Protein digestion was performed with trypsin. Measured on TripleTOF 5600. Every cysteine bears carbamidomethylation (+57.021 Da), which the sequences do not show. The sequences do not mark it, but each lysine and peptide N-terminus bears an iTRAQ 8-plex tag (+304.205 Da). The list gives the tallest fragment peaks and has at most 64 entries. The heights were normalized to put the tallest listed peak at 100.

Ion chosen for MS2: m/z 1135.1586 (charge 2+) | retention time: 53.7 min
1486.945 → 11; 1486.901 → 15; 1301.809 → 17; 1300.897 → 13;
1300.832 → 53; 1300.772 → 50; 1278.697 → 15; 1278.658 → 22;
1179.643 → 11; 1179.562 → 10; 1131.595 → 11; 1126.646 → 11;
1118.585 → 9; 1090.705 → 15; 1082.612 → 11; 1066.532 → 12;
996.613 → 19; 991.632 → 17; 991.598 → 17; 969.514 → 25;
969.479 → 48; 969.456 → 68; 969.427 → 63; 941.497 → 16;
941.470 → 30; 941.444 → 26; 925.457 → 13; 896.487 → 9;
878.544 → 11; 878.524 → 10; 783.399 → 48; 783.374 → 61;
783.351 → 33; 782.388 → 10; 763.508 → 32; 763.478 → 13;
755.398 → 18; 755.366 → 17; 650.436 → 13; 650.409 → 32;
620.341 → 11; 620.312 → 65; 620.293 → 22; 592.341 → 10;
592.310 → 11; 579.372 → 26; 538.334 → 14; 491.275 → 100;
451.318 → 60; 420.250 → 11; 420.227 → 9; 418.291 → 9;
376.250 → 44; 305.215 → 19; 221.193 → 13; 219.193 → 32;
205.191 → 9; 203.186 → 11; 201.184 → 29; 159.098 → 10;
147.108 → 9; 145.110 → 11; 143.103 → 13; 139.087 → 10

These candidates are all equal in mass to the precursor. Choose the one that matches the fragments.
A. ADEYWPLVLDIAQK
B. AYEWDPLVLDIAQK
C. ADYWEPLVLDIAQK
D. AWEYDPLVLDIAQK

The answer is A. How many b and y ions does each candidate match? 15 for A, 11 for B, 12 for C and 11 for D.

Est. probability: 0.99
Fragment annotation:
376.250: b1
451.318: y1
491.275: b2
579.372: y2
620.312: b3
650.409: y3
763.508: y4
783.374: b4
878.524: y5
941.470: a5
969.456: b5
991.598: y6
1066.532: b6
1126.646: p-NH3++
1278.658: b8
1300.832: y9
1486.901: y10